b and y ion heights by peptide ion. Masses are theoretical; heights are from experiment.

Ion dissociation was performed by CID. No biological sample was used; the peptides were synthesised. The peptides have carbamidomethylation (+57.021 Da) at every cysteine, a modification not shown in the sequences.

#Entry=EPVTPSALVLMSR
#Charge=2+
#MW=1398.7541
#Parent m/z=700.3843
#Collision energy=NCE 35
1) (262.1510) 40 (y(2)+)
2) (393.1915) 80 (y(3)+)
3) (427.2187) 20 (b(4)+)
4) (487.2786) 180 (y(9)++)
5) (506.2755) 190 (y(4)+)
6) (537.8024) 130 (y(10)++)
7) (587.3367) 20 (y(11)++)
8) (605.3439) 110 (y(5)+)
9) (611.3035) 20 (b(6)+)
10) (635.8630) 10 (y(12)++)
11) (682.3406) 200 (b(7)+)
12) (718.4280) 100 (y(6)+)
13) (789.4651) 70 (y(7)+)
14) (876.4971) 140 (y(8)+)
15) (973.5499) 999 (y(9)+)
16) (1074.5975) 70 (y(10)+)
17) (1173.6660) 20 (y(11)+)
END

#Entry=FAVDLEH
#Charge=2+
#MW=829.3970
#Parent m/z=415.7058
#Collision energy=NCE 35
1) (156.0768) 20 (y(1)+)
2) (219.1128) 480 (b(2)+)
3) (285.1194) 20 (y(2)+)
4) (306.6530) 30 (y(5)++)
5) (318.1812) 80 (b(3)+)
6) (398.2034) 60 (y(3)+)
7) (433.2082) 20 (b(4)+)
8) (513.2303) 300 (y(4)+)
9) (612.2988) 999 (y(5)+)
10) (683.3359) 100 (y(6)+)
END

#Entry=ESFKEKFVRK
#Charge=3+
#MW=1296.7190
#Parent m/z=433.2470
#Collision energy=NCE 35
1) (275.1790) 333 (y(4)++)
2) (339.2265) 166 (y(5)++)
3) (576.3140) 999 (b(9)++)
END

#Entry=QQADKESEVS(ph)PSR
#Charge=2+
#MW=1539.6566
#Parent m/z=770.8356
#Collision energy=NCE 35
1) (257.1244) 50 (b(2)+)
2) (262.1510) 70 (y(2)+)
3) (328.1616) 70 (b(3)+)
4) (359.2037) 999 (y(3)+)
5) (394.1827) 20 (b(7)++)
6) (443.1885) 60 (b(4)+)
7) (485.6975) 20 (y(8)++)
8) (508.2382) 130 (b(9)++)
9) (526.2021) 829 (y(4)+)
10) (549.7450) 400 (y(9)++)
11) (571.2834) 30 (b(5)+)
12) (607.2585) 50 (y(10)++)
13) (625.2705) 440 (y(5)+)
14) (640.2637) 20 (b(11)++)
15) (642.7770) 120 (y(11)++)
16) (683.7797) 300 (b(12)++)
17) (700.3260) 80 (b(6)+)
18) (706.8063) 80 (y(12)++)
19) (754.3131) 190 (y(6)+)
20) (787.3581) 50 (b(7)+)
21) (841.3452) 370 (y(7)+)
22) (916.4007) 70 (b(8)+)
23) (970.3878) 110 (y(8)+)
24) (1015.4691) 190 (b(9)+)
25) (1098.4827) 290 (y(9)+)
26) (1213.5096) 80 (y(10)+)
27) (1284.5468) 70 (y(11)+)
28) (1366.5522) 30 (b(12)+)
END

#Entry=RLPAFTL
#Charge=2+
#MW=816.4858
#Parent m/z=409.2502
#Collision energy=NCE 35
1) (132.1019) 200 (y(1)+)
2) (233.1496) 350 (y(2)+)
3) (270.1924) 60 (b(2)+)
4) (293.1790) 10 (b(5)++)
5) (343.7029) 490 (b(6)++)
6) (367.2452) 20 (b(3)+)
7) (380.2180) 50 (y(3)+)
8) (438.2823) 40 (b(4)+)
9) (451.2551) 20 (y(4)+)
10) (548.3079) 100 (y(5)+)
11) (585.3508) 430 (b(5)+)
12) (661.3920) 30 (y(6)+)
13) (686.3984) 999 (b(6)+)
END